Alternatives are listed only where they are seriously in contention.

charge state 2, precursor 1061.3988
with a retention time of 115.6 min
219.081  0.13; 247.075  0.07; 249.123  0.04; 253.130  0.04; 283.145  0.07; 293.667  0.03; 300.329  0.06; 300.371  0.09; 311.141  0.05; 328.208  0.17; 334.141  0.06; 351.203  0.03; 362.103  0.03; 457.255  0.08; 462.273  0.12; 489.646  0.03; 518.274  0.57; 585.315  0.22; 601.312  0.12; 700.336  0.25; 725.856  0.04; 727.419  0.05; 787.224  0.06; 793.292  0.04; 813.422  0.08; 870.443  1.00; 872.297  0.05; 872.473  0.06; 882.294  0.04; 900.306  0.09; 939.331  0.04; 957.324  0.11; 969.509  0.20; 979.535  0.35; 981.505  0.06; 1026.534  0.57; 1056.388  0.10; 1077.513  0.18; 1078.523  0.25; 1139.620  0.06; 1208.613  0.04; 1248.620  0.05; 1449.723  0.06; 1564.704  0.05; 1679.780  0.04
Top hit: DMDDGS(+79.97)DS(+79.97)LGVGLDQEFR(+6.02), confident
Chemical formula: C73[13C]6H124N22O40P2S; Calculated monoisotopic mass: 2120.7742 Da; Precursor error: +4.1 ppm; Matched intensity: 48%; Cleavages seen: 11 of 17; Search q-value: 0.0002; Protein's organism: Homo sapiens; Precursor neutral mass: 2120.783 Da
Fragment annotation: y7 at 870.443; y9 at 1026.534; y5 at 700.336; y4 at 585.315; y8 at 969.509; y2 at 328.208; a2 at 219.081; y3 at 457.255; y6 at 813.422; b2 at 247.075; y10 at 1139.620; b3 at 362.103

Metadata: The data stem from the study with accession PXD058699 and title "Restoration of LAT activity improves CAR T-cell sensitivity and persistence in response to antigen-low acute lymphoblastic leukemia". Organism of origin: Homo sapiens. The digest was prepared with trypsin. The measurements used Q Exactive HF-X as the mass spectrometer and HCD for fragmentation.